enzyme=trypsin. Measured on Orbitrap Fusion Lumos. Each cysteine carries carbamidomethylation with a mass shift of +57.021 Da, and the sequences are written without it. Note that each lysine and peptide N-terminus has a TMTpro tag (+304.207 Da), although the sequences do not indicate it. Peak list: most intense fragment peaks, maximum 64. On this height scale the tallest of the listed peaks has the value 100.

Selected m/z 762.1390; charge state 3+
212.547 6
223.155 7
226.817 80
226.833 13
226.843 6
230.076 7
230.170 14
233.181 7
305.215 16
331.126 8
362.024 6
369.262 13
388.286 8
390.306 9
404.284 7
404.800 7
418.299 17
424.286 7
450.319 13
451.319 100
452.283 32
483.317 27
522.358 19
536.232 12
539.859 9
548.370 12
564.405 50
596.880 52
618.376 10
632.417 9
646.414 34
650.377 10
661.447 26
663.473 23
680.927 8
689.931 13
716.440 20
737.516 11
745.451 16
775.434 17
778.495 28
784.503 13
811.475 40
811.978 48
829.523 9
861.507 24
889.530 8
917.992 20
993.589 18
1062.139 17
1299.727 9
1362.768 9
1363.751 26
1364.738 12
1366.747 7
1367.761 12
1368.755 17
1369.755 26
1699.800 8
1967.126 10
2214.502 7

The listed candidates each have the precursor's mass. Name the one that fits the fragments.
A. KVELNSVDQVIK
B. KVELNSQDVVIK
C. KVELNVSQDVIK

Best fit: C
Per candidate, the matched b and y ions number 10 for A, 9 for B and 13 for C.

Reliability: confident, 99%
Fragment annotation: 305.215 [intact tag]; 331.126 [internal SQD]; 369.262 [b1^2]; 451.319 [y1]; 483.317 [b3^2]; 539.859 [b4^2]; 564.405 [y2]; 596.880 [b5^2]; 646.414 [b6^2]; 663.473 [y3]; 680.927 [b7-H2O^2]; 689.931 [b7^2]; 737.516 [b1]; 745.451 [b8-NH3^2]; 778.495 [y4]; 811.475 [b9^2]; 811.978 [b9^2 iso1]; 889.530 [y5-NH3]; 993.589 [y6]